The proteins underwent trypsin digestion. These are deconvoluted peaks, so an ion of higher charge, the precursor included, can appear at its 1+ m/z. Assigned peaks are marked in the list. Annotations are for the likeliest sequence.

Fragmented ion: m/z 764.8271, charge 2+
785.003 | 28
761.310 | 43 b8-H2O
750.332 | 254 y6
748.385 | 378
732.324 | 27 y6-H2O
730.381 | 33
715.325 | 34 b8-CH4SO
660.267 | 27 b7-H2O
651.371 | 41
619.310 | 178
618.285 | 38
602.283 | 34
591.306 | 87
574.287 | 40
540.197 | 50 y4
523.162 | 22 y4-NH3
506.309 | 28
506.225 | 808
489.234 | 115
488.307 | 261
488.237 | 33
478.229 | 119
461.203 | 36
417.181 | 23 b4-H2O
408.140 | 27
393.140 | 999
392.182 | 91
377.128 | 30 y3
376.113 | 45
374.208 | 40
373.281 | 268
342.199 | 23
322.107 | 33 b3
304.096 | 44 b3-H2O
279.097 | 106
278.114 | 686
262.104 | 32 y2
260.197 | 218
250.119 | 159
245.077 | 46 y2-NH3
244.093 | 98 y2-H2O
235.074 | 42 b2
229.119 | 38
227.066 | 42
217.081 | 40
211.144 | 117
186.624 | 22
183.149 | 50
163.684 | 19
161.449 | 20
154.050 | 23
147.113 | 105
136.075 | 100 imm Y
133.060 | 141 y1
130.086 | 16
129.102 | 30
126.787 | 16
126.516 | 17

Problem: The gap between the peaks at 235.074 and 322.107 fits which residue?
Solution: It works out to 87.033, which fits serine (S) (residue mass 87.032).

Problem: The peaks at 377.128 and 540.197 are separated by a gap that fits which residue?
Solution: Between the peaks lies a gap of 163.069, matching tyrosine (Y), for which the residue mass is 163.063.

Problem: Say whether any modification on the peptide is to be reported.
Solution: Yes. Reportable: oxidation on M2.

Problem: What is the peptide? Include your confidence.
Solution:
1) SM[+15.9949]SLGDATPLYDEN	99%